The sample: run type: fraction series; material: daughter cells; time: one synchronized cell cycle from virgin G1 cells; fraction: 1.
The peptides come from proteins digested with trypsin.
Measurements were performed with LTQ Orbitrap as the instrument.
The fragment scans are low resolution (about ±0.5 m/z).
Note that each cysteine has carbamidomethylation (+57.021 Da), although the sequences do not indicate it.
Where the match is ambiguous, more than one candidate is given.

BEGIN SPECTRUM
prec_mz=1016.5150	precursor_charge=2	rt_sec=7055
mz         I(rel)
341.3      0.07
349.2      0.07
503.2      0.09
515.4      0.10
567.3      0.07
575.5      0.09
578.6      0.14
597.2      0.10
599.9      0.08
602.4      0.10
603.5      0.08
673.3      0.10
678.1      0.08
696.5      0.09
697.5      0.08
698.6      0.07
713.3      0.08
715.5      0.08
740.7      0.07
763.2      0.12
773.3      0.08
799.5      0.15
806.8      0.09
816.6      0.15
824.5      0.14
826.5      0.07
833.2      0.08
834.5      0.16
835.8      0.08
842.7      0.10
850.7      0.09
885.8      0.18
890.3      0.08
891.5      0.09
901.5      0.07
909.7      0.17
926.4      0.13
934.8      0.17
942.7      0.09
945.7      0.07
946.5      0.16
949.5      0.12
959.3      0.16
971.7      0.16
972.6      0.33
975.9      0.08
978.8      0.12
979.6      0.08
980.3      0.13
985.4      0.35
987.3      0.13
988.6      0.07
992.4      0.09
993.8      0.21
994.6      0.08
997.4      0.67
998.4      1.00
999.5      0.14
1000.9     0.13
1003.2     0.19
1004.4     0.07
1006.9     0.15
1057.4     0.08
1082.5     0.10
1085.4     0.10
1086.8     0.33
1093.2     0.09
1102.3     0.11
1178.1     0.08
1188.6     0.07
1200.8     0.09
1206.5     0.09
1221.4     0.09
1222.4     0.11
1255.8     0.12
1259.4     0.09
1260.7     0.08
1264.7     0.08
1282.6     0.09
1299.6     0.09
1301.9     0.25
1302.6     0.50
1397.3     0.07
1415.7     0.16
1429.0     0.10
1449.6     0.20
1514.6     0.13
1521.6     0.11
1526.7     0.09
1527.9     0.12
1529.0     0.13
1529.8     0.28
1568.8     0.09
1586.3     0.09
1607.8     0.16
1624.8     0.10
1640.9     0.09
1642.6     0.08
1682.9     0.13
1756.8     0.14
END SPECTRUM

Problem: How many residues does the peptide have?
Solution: The peptide is 17 residues long.

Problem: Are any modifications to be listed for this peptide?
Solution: Yes. What should be reported: a heavy SILAC label on K17.

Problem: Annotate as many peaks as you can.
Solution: y7 (826.5), y9 +FI (1086.8), y11 +TD (1302.6), y12 +I (1415.7), y13 +N (1529.8), b4 (503.2), b8 (946.5), b10 +FI (1206.5), b12 +QD (1449.6), y14-H2O (1624.8), b6-NH3 (713.3), b10-H2O (1188.6)

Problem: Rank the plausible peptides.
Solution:
- YPEINITDFIQDLDTTK(+6) (confidence 0.99)

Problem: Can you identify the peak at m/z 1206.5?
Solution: m/z 1206.5 is labelled b10, which refers to the first 10 residues (YPEINITDFI), charge 1+.

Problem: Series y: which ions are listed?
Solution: y7, y9, y11, y12 and y13.